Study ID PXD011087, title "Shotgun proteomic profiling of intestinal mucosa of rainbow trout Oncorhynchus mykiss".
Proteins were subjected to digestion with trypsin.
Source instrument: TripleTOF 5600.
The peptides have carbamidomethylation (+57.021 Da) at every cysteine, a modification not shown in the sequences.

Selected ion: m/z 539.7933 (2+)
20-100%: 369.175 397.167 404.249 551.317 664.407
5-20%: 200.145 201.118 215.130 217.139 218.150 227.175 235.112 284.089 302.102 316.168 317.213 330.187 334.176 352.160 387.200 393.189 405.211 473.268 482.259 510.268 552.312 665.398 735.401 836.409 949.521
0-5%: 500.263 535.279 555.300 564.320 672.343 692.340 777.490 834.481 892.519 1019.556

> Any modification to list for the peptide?
No, none.

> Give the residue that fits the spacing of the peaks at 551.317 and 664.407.
The spacing of 113.090 matches leucine or isoleucine (L/I), whose residue mass is 113.084.

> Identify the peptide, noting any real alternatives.
EGDLIFSVAK 99%

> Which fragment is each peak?
- 551.317: y5
- 664.407: y6
- 397.167: b4-H2O
- 404.249: y4
- 218.150: y2
- 302.102: b3
- 284.089: b3-H2O
- 405.211: internal-FSVA
- 317.213: y3
- 334.176: internal-FSV
- 949.521: y9
- 227.175: internal-LI
- 892.519: y8
- 777.490: y7